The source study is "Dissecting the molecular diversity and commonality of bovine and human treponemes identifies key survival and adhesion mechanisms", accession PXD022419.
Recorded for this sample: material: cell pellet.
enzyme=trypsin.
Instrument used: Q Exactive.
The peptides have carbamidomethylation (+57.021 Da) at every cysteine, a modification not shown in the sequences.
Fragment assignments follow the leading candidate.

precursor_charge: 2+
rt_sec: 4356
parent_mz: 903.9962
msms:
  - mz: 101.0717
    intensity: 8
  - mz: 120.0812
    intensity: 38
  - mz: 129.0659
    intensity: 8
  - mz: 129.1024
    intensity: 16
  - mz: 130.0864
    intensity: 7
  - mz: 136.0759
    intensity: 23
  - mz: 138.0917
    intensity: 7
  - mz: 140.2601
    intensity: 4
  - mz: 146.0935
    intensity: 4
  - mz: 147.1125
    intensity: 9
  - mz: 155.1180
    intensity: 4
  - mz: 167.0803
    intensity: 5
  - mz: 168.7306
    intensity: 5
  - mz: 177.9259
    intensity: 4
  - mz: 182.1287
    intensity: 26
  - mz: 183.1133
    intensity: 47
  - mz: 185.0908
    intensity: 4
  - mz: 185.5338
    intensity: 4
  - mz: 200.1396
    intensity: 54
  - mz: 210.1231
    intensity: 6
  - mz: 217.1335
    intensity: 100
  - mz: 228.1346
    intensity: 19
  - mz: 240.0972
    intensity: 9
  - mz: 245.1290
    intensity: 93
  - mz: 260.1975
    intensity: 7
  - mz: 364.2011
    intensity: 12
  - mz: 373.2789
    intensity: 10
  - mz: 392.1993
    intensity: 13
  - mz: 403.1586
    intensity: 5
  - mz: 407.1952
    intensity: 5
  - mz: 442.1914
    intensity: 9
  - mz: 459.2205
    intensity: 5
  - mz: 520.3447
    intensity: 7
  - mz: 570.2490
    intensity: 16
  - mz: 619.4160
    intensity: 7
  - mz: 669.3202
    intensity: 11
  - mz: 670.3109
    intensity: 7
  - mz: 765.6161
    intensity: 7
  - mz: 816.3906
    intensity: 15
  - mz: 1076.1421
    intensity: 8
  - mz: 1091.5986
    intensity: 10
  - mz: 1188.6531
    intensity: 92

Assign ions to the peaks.
y1 +K = 147.1125; y2 +L = 260.1975; y3 +L = 373.2789; y4 +F = 520.3447; y5 +V = 619.4160; y9 = 1091.5986; y10 +P = 1188.6531; b2 +QV = 228.1346; y1-H2O = 129.1024; y1-NH3 = 130.0864; b2-H2O = 210.1231; a1 = 101.0717; a2 = 200.1396; internal-PSEQ = 442.1914; internal-PSEQQ = 570.2490; internal-PSEQQV = 669.3202; imm F = 120.0812

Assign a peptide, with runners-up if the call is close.
QVPFFPSEQQVFLLK
Reliability: confident
Runners-up: -

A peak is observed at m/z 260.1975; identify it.
m/z 260.1975 corresponds to y2, i.e. the last 2 residues (LK), charge 1+.

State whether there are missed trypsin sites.
No, none.

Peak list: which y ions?
y1, y2, y3, y4, y5, y9 and y10.